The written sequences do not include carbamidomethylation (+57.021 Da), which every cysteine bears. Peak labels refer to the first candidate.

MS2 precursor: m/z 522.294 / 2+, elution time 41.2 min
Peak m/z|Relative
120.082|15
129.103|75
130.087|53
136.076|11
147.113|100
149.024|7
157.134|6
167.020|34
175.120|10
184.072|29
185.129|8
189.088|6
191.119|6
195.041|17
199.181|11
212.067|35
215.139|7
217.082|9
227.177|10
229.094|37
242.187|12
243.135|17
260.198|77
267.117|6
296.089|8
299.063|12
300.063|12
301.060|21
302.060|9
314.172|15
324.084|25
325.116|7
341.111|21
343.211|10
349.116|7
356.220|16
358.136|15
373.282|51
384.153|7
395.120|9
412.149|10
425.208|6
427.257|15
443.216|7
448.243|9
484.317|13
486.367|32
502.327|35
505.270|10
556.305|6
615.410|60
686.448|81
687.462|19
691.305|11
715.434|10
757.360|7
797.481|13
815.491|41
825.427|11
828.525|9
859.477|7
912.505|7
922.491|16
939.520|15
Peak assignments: 129.103 [y1-H2O], 130.087 [y1-NH3], 147.113 [y1], 157.134 [internal AL-CO], 185.129 [internal AL], 199.181 [internal LL-CO], 212.067 [b2-NH3], 215.139 [internal LE-CO], 227.177 [internal LL], 229.094 [b2], 242.187 [y2-H2O], 243.135 [internal LE], 260.198 [y2], 314.172 [internal EAL], 341.111 [b3-NH3], 356.220 [internal LEL], 358.136 [b3], 373.282 [y3], 412.149 [b4-NH3], 427.257 [internal ALEL], 443.216 [internal EALE], 484.317 [y4-H2O], 502.327 [y4], 615.410 [y5], 686.448 [y6], 797.481 [y7-H2O], 815.491 [y7], 912.505 [y8-NH3]
Shortlist:
- NNEALELLK, 99%
Elemental formula: C45H78N12O16
Backbone bonds with an ion: 7 of 8
From protein: Beta-enolase (ENO3, P13929)
Observed mass: 1042.573 Da

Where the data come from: The biological source of the sample is Homo sapiens. Fragmented by HCD.